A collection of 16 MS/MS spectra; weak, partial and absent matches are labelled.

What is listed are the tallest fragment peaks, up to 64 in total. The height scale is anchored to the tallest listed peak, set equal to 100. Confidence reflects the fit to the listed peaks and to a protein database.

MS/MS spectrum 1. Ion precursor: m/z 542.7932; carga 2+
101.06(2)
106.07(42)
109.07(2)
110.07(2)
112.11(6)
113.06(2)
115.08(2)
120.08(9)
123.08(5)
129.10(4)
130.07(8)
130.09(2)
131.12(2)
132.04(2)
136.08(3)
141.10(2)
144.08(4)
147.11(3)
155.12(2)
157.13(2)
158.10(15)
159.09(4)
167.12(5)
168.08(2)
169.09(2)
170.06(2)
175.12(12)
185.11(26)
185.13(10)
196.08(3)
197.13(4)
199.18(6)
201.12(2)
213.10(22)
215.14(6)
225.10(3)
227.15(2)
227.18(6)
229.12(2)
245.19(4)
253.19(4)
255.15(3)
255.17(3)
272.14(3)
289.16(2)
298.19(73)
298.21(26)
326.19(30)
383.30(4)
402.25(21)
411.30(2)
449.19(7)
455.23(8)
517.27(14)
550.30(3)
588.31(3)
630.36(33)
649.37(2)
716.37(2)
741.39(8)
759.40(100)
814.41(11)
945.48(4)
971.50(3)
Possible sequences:
* [Delta:H(2)C(2)]-LWELDLNR, probability 85%
* none of these, probability 15%
Matched intensity: 53%
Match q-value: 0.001
Peak assignments:
- 112.11: a1
- 159.09: imm W
- 175.12: y1
- 201.12: internal LD-CO
- 229.12: internal LD
- 272.14: y2-NH3
- 289.16: y2
- 298.19: a2
- 326.19: b2
- 402.25: y3
- 455.23: b3
- 517.27: y4
- 550.30: b4-H2O
- 630.36: y5
- 741.39: y6-H2O
- 759.40: y6
- 945.48: y7

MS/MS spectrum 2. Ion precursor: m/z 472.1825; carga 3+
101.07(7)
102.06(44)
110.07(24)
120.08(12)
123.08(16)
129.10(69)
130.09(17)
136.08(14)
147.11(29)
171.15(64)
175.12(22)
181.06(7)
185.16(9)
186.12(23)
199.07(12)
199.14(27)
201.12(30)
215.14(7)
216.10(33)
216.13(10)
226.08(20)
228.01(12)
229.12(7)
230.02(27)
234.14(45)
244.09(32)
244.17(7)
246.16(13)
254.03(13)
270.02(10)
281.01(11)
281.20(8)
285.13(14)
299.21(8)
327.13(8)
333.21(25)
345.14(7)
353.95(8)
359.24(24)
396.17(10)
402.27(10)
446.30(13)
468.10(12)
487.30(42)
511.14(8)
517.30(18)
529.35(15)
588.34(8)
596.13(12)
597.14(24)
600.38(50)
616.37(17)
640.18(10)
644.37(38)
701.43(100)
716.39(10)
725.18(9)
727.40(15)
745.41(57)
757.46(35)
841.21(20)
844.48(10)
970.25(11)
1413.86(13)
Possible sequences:
* HFEEEDELVSK + an iron(III) ion in place of three protons (+52.911 Da) (site open), probability 90%
Peak assignments:
- 102.06: imm E
- 110.07: imm H
- 120.08: imm F
- 129.10: y1-H2O
- 130.09: y1-NH3
- 147.11: y1
- 215.14: y4-NH3++
- 216.13: y2-H2O
- 234.14: y2
- 285.13: b2
- 333.21: y3
- 396.17: b3-H2O
- 446.30: y4
- 596.13: b4
- 725.18: b5

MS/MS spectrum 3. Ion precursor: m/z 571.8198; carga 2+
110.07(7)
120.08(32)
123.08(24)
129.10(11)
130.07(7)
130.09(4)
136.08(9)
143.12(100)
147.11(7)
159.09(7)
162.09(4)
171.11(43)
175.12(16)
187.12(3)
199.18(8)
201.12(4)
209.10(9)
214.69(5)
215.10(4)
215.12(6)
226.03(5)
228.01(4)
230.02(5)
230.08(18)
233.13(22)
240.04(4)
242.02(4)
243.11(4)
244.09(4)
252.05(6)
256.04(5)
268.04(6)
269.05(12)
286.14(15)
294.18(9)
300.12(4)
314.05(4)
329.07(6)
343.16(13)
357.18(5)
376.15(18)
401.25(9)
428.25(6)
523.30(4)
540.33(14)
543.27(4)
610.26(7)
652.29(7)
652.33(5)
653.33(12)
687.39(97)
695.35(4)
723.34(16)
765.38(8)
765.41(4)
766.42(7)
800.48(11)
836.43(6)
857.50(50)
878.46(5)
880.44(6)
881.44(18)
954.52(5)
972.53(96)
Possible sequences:
* AVDGIFH[Oxidation]VLR, probability 70%
* none of these, probability 30%
Peak assignments:
- 110.07: imm H
- 120.08: imm F
- 143.12: a2
- 171.11: b2
- 175.12: y1
- 215.10: internal VD
- 286.14: b3
- 343.16: b4
- 523.30: y4-NH3
- 540.33: y4
- 687.39: y5
- 800.48: y6
- 857.50: y7
- 954.52: y8-H2O
- 972.53: y8

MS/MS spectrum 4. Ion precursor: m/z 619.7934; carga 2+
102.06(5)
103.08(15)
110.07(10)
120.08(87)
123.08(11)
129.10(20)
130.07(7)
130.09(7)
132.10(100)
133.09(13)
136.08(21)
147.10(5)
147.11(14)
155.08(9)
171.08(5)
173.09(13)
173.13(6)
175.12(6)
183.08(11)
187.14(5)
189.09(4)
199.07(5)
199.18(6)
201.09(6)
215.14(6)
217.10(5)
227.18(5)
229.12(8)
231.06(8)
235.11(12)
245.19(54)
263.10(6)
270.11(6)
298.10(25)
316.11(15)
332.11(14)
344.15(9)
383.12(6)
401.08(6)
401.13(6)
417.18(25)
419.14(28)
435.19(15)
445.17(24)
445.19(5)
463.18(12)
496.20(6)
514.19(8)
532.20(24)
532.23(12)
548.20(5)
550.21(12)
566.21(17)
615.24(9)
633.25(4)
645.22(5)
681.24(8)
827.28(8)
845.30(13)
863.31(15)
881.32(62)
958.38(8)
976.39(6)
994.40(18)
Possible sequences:
* EADFSTDDLIL, probability 99%
Matched intensity: 66%
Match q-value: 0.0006
Termini: one end was not made by the enzyme
Peak assignments:
- 102.06: a1
- 120.08: imm F
- 132.10: y1
- 171.08: internal ST-H2O
- 173.09: a2
- 183.08: b2-H2O
- 189.09: internal ST
- 201.09: b2
- 217.10: internal FS-H2O
- 227.18: y2-H2O
- 229.12: internal DL
- 231.06: internal DD
- 235.11: internal FS
- 245.19: y2
- 263.10: internal DF
- 298.10: b3-H2O
- 316.11: b3
- 332.11: internal TDD
- 344.15: internal DDL
- 419.14: internal STDD
- 435.19: a4
- 445.17: b4-H2O
- 445.19: internal TDDL
- 463.18: b4
- 532.20: b5-H2O
- 550.21: b5
- 633.25: b6-H2O
- 863.31: b8-H2O
- 881.32: b8
- 976.39: b9-H2O
- 994.40: b9

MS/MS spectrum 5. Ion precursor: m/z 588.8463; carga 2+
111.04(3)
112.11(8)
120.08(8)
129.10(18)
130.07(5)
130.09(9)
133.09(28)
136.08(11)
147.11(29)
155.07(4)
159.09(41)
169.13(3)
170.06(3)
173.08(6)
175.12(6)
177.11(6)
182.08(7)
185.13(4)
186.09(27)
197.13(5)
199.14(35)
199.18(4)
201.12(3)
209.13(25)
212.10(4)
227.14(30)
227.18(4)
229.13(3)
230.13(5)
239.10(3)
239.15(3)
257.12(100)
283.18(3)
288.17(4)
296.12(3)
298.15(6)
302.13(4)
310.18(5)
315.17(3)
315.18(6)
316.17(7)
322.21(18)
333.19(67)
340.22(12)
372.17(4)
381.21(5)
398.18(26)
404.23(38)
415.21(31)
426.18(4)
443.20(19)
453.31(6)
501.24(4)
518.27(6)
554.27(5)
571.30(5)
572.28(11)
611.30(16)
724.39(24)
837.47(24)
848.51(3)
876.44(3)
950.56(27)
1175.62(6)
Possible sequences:
* [Delta:H(2)C(2)]-LSLLITEAYK, probability 85%
* none of these, probability 15%
Matched intensity: 36%
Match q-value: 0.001
Peak assignments:
- 112.11: a1
- 129.10: y1-H2O
- 130.09: y1-NH3
- 136.08: imm Y
- 147.11: y1
- 199.14: a2
- 209.13: b2-H2O
- 227.14: b2
- 302.13: internal TEA
- 310.18: y2
- 322.21: b3-H2O
- 340.22: b3
- 381.21: y3
- 453.31: b4
- 611.30: y5
- 724.39: y6
- 837.47: y7
- 950.56: y8

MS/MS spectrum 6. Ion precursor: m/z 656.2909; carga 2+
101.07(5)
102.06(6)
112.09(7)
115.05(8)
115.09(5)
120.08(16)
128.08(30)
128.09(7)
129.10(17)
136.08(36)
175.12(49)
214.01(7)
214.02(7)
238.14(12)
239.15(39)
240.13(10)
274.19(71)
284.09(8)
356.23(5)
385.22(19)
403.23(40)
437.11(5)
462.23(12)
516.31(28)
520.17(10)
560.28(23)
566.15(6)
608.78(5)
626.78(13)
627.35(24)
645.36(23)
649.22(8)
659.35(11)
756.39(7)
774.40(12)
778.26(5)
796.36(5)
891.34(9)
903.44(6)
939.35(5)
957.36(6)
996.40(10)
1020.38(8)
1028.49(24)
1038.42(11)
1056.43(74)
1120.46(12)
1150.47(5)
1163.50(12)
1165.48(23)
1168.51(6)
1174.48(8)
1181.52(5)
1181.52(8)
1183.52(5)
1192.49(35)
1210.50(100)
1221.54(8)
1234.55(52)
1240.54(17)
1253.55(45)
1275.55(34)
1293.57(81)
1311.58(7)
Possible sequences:
* QKVEEEIEVR and an iron(III) ion in place of three protons (+52.911 Da), position not fixed by the fragments, probability 90%
Peak assignments:
- 101.07: a1
- 102.06: imm E
- 112.09: imm R-NH3
- 175.12: y1
- 239.15: b2-H2O
- 240.13: b2-NH3
- 274.19: y2
- 356.23: b3
- 385.22: y3-H2O
- 403.23: y3
- 516.31: y4
- 520.17: b4-H2O
- 627.35: y5-H2O
- 645.36: y5
- 649.22: b5-H2O
- 756.39: y6-H2O
- 774.40: y6
- 778.26: b6-H2O
- 891.34: b7-H2O
- 1020.38: b8-H2O
- 1183.52: y9
- 1311.58: precursor

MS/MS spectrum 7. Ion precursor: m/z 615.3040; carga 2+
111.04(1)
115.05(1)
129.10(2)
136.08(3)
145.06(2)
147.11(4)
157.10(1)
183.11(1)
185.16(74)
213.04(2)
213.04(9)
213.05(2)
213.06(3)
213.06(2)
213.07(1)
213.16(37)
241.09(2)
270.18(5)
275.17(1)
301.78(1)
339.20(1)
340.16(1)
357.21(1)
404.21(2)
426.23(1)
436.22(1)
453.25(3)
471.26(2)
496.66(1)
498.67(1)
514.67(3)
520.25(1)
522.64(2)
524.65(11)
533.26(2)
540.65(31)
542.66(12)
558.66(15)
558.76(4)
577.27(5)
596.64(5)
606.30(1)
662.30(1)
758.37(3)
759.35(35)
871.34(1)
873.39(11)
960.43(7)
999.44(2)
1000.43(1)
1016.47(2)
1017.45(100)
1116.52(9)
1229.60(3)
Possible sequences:
* IVGSNPEEQ[Deamidated]QK, probability 90%
* IVGSNPEEQQ[Deamidated]K, probability 5%
Matched intensity: 71%
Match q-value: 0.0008
Peak assignments, assuming the first:
- 129.10: y1-H2O
- 145.06: internal GS
- 147.11: y1
- 157.10: internal VG
- 185.16: a2
- 213.16: b2
- 270.18: b3
- 275.17: y2
- 339.20: b4-H2O
- 357.21: b4
- 404.21: y3
- 453.25: b5-H2O
- 471.26: b5
- 533.26: y4
- 558.76: y10++
- 606.30: precursor-H2O++
- 662.30: y5
- 759.35: y6
- 873.39: y7
- 960.43: y8
- 999.44: y9-H2O
- 1000.43: y9-NH3
- 1017.45: y9
- 1116.52: y10
- 1229.60: precursor

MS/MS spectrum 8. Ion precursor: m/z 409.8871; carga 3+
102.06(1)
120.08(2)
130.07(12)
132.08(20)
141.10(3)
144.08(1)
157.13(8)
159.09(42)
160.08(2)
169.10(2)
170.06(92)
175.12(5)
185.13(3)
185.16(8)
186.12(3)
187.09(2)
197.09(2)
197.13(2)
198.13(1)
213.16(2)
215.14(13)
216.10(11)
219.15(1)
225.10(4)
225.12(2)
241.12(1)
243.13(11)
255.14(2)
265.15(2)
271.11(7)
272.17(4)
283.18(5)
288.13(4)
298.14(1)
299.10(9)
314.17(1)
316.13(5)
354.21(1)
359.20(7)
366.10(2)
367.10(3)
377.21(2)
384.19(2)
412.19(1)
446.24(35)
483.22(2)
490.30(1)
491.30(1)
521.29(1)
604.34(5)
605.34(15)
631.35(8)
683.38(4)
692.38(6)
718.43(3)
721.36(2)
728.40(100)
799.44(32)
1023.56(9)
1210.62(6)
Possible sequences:
* WELAPK[Carbamidomethyl]SSPR, probability 90%
Matched intensity: 56%
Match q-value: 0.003
Peak assignments:
- 102.06: imm E
- 141.10: internal AP-CO
- 157.13: internal LA-CO
- 159.09: imm W
- 169.10: internal AP
- 175.12: y1
- 185.13: internal LA
- 215.14: internal EL-CO
- 225.12: internal EL-H2O
- 243.13: internal EL
- 255.14: y2-NH3
- 272.17: y2
- 283.18: internal PK[Carbamidomethyl]
- 288.13: a2
- 314.17: internal ELA
- 316.13: b2
- 354.21: internal APK[Carbamidomethyl]
- 359.20: y3
- 446.24: y4
- 521.29: y9++
- 631.35: y5
- 728.40: y6
- 799.44: y7
- 1023.56: y9-H2O

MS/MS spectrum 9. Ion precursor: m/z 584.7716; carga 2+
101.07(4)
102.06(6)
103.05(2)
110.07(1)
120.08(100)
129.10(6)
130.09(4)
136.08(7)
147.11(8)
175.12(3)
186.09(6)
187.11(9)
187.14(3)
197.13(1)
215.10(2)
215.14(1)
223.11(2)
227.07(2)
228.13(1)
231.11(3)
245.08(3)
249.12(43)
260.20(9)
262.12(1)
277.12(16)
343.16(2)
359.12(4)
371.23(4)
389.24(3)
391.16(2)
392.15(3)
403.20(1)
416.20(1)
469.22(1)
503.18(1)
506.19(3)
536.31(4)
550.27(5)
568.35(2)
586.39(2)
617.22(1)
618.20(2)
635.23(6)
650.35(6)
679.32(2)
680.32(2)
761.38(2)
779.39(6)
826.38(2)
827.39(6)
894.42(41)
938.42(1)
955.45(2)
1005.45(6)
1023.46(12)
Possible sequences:
* DVQFEFNNR, probability 70%
* none of these, probability 30%
Peak assignments:
- 101.07: imm Q
- 102.06: imm E
- 120.08: imm F
- 175.12: y1
- 187.11: a2
- 215.10: b2
- 343.16: b3
- 391.16: internal EFN
- 403.20: y3
- 550.27: y4
- 679.32: y5
- 826.38: y6

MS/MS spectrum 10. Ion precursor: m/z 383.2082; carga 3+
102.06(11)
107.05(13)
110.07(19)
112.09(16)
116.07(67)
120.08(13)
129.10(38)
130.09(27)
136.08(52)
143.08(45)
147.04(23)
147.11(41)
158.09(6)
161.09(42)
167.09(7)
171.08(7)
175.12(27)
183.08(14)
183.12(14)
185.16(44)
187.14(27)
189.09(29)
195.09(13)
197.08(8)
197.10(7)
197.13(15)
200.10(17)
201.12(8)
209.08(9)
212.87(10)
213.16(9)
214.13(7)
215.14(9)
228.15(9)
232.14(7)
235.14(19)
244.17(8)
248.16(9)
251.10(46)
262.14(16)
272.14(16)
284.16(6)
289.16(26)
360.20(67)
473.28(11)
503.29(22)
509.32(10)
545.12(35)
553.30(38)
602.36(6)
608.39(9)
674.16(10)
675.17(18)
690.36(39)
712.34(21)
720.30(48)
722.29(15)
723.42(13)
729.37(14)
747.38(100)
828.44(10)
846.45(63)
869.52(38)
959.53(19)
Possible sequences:
* STLVGHGTFTK, probability 75%
* none of these, probability 25%
Peak assignments:
- 110.07: imm H
- 116.07: y2-NH3++
- 120.08: imm F
- 129.10: y1-H2O
- 130.09: y1-NH3
- 147.11: y1
- 161.09: a2
- 171.08: b2-H2O
- 189.09: b2
- 248.16: y2
- 284.16: b3-H2O
- 289.16: b6-H2O++
- 553.30: y5
- 690.36: y6
- 729.37: y7-H2O
- 747.38: y7
- 828.44: y8-H2O
- 846.45: y8
- 959.53: y9

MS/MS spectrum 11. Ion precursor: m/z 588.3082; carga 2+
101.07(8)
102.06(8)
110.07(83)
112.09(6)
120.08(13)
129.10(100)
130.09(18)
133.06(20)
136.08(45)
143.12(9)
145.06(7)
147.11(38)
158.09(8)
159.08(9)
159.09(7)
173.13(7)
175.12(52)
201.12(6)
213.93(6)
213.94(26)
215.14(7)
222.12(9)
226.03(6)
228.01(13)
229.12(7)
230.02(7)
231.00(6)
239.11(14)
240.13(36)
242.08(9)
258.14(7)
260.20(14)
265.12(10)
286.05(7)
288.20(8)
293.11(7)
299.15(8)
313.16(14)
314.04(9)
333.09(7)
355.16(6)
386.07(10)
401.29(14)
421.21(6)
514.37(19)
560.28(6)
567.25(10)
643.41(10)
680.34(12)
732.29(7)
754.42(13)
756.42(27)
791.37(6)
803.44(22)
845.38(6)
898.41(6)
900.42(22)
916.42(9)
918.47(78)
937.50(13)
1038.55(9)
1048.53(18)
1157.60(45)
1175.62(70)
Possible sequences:
* Q[Deamidated]KDC[Carbamidomethyl]EILIR, probability 99%
Matched intensity: 31%
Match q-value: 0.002
Peak assignments:
- 102.06: a1
- 112.09: imm R-NH3
- 158.09: y1-NH3
- 175.12: y1
- 240.13: b2-H2O
- 258.14: b2
- 288.20: y2
- 355.16: b3-H2O
- 401.29: y3
- 514.37: y4
- 643.41: y5
- 803.44: y6
- 918.47: y7
- 1175.62: precursor

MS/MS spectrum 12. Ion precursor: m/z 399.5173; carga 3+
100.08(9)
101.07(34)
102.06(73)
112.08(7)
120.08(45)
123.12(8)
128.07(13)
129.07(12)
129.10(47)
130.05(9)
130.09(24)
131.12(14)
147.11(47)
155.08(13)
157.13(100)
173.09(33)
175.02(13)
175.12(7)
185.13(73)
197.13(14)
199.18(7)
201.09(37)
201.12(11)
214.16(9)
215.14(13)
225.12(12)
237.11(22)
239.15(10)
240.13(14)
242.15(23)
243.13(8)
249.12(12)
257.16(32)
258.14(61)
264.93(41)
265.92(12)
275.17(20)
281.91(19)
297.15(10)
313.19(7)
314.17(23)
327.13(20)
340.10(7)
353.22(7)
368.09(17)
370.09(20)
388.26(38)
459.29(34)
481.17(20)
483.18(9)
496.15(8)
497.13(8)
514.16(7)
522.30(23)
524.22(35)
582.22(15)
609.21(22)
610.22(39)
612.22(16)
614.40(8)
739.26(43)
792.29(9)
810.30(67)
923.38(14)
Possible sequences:
* LAELEEALQK, carrying an iron(III) ion in place of three protons (+52.911 Da) at an undetermined site, probability 90%
Source protein: Keratin, type II cytoskeletal 5 (KRT5, P13647)
Peak assignments:
- 101.07: imm Q
- 102.06: imm E
- 129.10: y1-H2O
- 130.09: y1-NH3
- 147.11: y1
- 157.13: a2
- 185.13: b2
- 257.16: y2-H2O
- 258.14: y2-NH3
- 275.17: y2
- 313.19: internal ALQ
- 314.17: b3
- 388.26: y3
- 459.29: y4
- 609.21: b5

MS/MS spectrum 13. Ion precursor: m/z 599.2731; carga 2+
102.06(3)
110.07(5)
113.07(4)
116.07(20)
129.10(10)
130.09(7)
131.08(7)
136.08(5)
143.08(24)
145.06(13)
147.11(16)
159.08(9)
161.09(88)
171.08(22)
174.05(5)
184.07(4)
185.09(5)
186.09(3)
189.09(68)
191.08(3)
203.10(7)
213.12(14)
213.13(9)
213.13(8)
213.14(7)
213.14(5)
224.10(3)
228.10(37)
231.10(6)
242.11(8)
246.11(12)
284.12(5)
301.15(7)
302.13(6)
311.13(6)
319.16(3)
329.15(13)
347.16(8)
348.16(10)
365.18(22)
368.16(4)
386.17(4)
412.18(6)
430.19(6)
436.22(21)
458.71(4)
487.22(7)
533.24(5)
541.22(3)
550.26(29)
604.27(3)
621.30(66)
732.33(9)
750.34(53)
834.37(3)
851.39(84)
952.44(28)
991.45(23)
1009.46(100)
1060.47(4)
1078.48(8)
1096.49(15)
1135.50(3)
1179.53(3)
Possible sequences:
* TGSTTDGFGNP[Oxidation]K, probability 70%
* none of these, probability 30%
Peak assignments:
- 129.10: y1-H2O
- 130.09: y1-NH3
- 131.08: a2
- 147.11: y1
- 159.08: b2
- 228.10: b3-H2O
- 246.11: b3
- 319.16: a4
- 329.15: b4-H2O
- 347.16: b4
- 430.19: b5-H2O
- 732.33: y7-H2O
- 750.34: y7
- 834.37: y8-NH3
- 851.39: y8
- 952.44: y9
- 1078.48: y11-H2O
- 1096.49: y11

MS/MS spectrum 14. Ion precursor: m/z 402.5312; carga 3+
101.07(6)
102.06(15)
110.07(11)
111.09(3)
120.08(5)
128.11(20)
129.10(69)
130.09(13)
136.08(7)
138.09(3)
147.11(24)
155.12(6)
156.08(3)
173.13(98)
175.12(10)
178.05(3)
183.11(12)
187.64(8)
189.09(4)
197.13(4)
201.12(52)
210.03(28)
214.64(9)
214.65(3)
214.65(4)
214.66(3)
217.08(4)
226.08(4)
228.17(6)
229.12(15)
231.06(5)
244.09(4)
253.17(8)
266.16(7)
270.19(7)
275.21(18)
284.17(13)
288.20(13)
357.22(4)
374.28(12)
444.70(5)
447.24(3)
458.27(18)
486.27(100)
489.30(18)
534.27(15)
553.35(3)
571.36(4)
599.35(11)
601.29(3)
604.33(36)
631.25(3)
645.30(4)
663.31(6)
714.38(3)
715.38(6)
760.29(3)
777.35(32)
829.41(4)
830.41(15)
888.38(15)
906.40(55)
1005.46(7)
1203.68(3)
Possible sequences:
* VTVENQ[Deamidated]SYHK, probability 95%
Matched intensity: 54%
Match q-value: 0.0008
Peak assignments:
- 102.06: imm E
- 110.07: imm H
- 129.10: y1-H2O
- 130.09: y1-NH3
- 136.08: imm Y
- 147.11: y1
- 173.13: a2
- 183.11: b2-H2O
- 189.09: internal Q[Deamidated]S-CO
- 201.12: b2
- 217.08: internal Q[Deamidated]S
- 226.08: internal EN-H2O
- 229.12: internal VE
- 244.09: internal EN
- 266.16: y2-H2O
- 284.17: y2
- 444.70: y7-H2O++
- 447.24: y3
- 534.27: y4
- 645.30: y5-H2O
- 663.31: y5
- 777.35: y6
- 888.38: y7-H2O
- 906.40: y7
- 1005.46: y8

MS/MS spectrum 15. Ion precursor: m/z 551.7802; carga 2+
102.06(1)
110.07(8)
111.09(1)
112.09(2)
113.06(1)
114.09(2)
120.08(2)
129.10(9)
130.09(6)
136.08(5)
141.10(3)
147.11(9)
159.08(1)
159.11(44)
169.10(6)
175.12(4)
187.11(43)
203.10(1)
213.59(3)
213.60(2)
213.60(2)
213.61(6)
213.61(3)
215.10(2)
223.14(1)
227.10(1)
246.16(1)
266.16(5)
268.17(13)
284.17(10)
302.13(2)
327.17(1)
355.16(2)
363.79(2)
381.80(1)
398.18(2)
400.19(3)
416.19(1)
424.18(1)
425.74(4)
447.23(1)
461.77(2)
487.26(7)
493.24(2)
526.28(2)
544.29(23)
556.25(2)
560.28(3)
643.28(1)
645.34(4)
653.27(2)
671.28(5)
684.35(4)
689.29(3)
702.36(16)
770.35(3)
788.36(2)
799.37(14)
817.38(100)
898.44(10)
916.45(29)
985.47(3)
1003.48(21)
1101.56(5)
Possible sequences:
* VSVN[Deamidated]GTPYHK, probability 99%
Matched intensity: 82%
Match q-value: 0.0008
Peak assignments:
- 110.07: imm H
- 129.10: y1-H2O
- 130.09: y1-NH3
- 136.08: imm Y
- 147.11: y1
- 159.08: internal GT
- 159.11: a2
- 169.10: b2-H2O
- 187.11: b2
- 215.10: internal VN[Deamidated]
- 266.16: y2-H2O
- 268.17: b3-H2O
- 284.17: y2
- 302.13: internal SVN[Deamidated]
- 398.18: internal PYH
- 400.19: y7-H2O++
- 447.23: y3
- 493.24: y9-H2O++
- 526.28: y4-H2O
- 544.29: y4
- 645.34: y5
- 684.35: y6-H2O
- 702.36: y6
- 799.37: y7-H2O
- 817.38: y7
- 898.44: y8-H2O
- 916.45: y8
- 985.47: y9-H2O
- 1003.48: y9

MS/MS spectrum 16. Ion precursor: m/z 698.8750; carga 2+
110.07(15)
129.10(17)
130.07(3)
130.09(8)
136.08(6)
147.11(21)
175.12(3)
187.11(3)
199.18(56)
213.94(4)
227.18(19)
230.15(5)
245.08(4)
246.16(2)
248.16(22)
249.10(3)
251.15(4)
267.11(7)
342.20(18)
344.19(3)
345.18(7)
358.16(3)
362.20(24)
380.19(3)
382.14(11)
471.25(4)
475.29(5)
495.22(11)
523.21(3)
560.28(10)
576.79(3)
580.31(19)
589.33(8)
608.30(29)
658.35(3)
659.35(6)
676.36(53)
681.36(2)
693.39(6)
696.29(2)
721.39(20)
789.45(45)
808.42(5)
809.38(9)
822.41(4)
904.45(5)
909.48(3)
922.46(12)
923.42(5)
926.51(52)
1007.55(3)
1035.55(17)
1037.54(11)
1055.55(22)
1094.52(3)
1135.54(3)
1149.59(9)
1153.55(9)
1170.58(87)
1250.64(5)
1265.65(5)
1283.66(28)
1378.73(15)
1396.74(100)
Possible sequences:
* IIDEHLSNINTK, probability 75%
* none of these, probability 25%
Peak assignments:
- 110.07: imm H
- 129.10: y1-H2O
- 130.09: y1-NH3
- 147.11: y1
- 199.18: a2
- 227.18: b2
- 230.15: y2-H2O
- 245.08: internal DE
- 248.16: y2
- 249.10: internal EH-H2O
- 251.15: internal HL
- 267.11: internal EH
- 342.20: b3
- 344.19: y3-H2O
- 345.18: y3-NH3
- 358.16: internal IDE
- 362.20: y3
- 380.19: internal EHL
- 382.14: internal DEH
- 471.25: b4
- 475.29: y4
- 495.22: internal IDEH
- 576.79: y10-H2O++
- 580.31: a5
- 589.33: y5
- 608.30: b5
- 658.35: y6-H2O
- 676.36: y6
- 693.39: a6
- 721.39: b6
- 789.45: y7
- 808.42: b7
- 904.45: b8-H2O
- 909.48: y8-NH3
- 922.46: b8
- 926.51: y8
- 1007.55: a9
- 1035.55: b9
- 1037.54: y9-H2O
- 1055.55: y9
- 1149.59: b10
- 1153.55: y10-NH3
- 1170.58: y10
- 1250.64: b11
- 1265.65: y11-H2O
- 1283.66: y11
- 1396.74: precursor

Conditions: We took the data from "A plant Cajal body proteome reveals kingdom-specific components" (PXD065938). Sampled organism(s): Nicotiana benthamiana. The study isolates plant Cajal bodies from Nicotiana benthamiana leaves by fluorescence-activated nuclei and particle sorting of coilin-GFP-labelled particles and profiles them by label-free proteomics against nuclear input and negative-control samples. TurboID proximity labelling with Cajal body proteins as baits, against free TurboID, complements the isolated proteome. The deposited runs are search-engine peak list partitions, each pooling spectra from all samples of one experiment. Enzyme: trypsin. The peak lists were processed by MaxQuant, which moves fragments of known charge to their 1+ m/z.